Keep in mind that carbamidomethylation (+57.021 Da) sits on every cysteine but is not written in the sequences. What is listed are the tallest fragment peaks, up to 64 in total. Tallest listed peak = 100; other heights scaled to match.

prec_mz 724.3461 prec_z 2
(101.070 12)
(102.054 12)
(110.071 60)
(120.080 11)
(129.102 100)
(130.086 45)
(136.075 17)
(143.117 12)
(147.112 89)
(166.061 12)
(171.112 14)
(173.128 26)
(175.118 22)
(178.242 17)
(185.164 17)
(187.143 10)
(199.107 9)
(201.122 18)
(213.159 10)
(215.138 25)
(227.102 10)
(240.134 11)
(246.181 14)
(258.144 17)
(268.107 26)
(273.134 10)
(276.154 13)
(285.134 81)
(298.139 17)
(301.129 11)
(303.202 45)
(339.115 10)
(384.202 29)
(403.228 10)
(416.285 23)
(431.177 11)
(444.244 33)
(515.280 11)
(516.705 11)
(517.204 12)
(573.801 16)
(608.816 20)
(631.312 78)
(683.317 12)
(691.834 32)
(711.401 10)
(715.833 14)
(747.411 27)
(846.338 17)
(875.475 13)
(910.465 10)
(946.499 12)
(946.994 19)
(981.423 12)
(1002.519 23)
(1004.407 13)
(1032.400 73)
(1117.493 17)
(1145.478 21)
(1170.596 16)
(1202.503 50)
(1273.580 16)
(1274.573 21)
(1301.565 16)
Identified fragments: 147.112 y1 +K; 246.181 y2 +V; 303.202 y3 +G; 416.285 y4 +I; 573.801 y10 2+; 631.312 y11 2+ +D; 846.338 b7; 1032.400 b9 +GE; 516.705 b9 2+; 1145.478 b10 +I; 1202.503 b11 +G; 1301.565 b12 +V; 129.102 y1-H2O; 130.086 y1-NH3; 1004.407 a9; 1117.493 a10; 1273.580 a12; 715.833 parent-NH3 2+; 102.054 imm. E; 517.204 b9 2+ isotope; 1274.573 a12 isotope
Peptide call: ADDRDICGEIGVK (prob. 0.99)
Modifications: only the fixed ones
Monoisotopic mass: 1446.6773 Da
Precursor mass error: +0.2 ppm
Intensity explained: 47%
Backbone bonds with an ion: 7 of 12
Protein: Uncharacterized protein (CUB97_09340, A0A2M8MB08)
Organism: Prevotella intermedia
Observed mass: 1446.678 Da
Stretches of unproven order: A1-D2, R4-C7, G8-E9

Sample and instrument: Sample species: Prevotella intermedia ATCC 25611 = DSM 20706. Conditions of this sample: strain: ATCC 25611; medium: brain-heart infusion and tryptic soy broth with hemin, vitamin K and cysteine; time: 24 h growth. The digestion used trypsin. The experiment used Orbitrap Fusion Lumos as its mass spectrometer.